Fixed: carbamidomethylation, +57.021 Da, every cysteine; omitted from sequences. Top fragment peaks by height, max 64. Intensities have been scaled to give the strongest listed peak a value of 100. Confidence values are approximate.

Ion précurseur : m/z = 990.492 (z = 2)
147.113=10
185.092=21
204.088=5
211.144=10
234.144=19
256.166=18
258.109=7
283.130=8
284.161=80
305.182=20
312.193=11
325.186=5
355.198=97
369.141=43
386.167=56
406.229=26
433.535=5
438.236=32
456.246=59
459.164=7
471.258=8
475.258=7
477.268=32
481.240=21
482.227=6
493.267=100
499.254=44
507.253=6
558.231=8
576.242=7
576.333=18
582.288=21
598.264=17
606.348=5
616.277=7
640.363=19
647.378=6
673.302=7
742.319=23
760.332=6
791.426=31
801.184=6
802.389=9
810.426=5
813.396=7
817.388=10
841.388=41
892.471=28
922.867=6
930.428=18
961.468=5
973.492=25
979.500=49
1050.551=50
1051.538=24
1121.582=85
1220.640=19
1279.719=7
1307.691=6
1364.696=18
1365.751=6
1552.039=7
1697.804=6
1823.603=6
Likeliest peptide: [Acetyl]-AAVATCGSVAASTGSAVATASK, confident
Modified residues: acetylation on the N-terminus
Formula: C80H138N24O32S
Intensity explained: 61%
Bonds covered: 19 of 21
From protein: Elongator complex protein 4 (ELP4, Q96EB1)
Residues: 2-23
Species: Homo sapiens
Observed mass: 1978.969 Da
Stretches of unproven order: A1-A2, G14-S15
Annotation: y_1 at 147.11; b_2 at 185.09; y_2 at 234.14; a_3 at 256.17; b_3 at 284.16; y_3 at 305.18; b_4 at 355.20; y_4 at 406.23; b_5-H2O at 438.24; b_5 at 456.25; y_5 at 477.27; y_6 at 576.33; b_6-H2O at 598.26; b_6 at 616.28; y_7 at 647.38; b_7 at 673.30; b_8-H2O at 742.32; b_8 at 760.33; y_9 at 791.43; y_18++ at 813.40; b_9-H2O at 841.39; y_10 at 892.47; b_10 at 930.43; y_11 at 979.50; y_12 at 1050.55; y_13 at 1121.58; y_14 at 1220.64; y_15 at 1307.69; y_16 at 1364.70

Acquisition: Source organism: Homo sapiens. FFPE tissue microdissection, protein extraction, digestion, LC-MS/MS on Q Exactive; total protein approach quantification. The protein sample was treated with trypsin for digestion. Fragmentation was done with HCD.